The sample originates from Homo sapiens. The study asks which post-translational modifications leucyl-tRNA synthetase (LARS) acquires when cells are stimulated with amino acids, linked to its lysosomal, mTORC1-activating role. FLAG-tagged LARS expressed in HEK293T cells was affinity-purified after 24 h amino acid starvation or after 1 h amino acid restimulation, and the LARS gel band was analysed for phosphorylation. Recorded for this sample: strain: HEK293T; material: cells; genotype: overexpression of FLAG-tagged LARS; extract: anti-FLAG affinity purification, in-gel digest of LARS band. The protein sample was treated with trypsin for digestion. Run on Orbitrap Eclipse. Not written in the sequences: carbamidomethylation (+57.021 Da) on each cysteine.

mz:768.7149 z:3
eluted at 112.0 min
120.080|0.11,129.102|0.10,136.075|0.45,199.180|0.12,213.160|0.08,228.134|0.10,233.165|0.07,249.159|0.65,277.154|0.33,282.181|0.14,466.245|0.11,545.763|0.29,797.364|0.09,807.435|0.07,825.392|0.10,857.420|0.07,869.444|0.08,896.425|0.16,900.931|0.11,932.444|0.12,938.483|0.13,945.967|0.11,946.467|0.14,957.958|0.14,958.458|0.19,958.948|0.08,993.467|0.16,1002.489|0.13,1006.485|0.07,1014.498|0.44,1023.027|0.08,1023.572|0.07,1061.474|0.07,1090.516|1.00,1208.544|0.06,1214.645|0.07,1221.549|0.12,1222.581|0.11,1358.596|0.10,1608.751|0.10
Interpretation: YLLNSIIEHMPPESVDQYR
Chance of being right: 0.99
Could also be: none
Chemical formula: C103H158N26O32S; Theoretical neutral mass: 2303.1256 Da; Precursor error: -1.2 ppm; Intensity explained: 67%; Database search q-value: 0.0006; Precursor neutral mass: 2303.123 Da; Stretches of unproven order: Y1-L2, I6-E8, E13-D16, Q17-R19
Peak assignments: 466.245 -> y3 | 896.425 -> y7 | 993.467 -> y8 | 1090.516 -> y9 | 545.763 -> y9^2+ | 1221.549 -> y10 | 1358.596 -> y11 | 857.420 -> y14^2+ | 900.931 -> y15^2+ | 957.958 -> y16^2+ | 1014.498 -> y17^2+ | 277.154 -> b2 | 1214.645 -> b10 | 249.159 -> a2 | 228.134 -> int(LN) | 136.075 -> Imm-Y | 958.458 -> y16^2+ isotope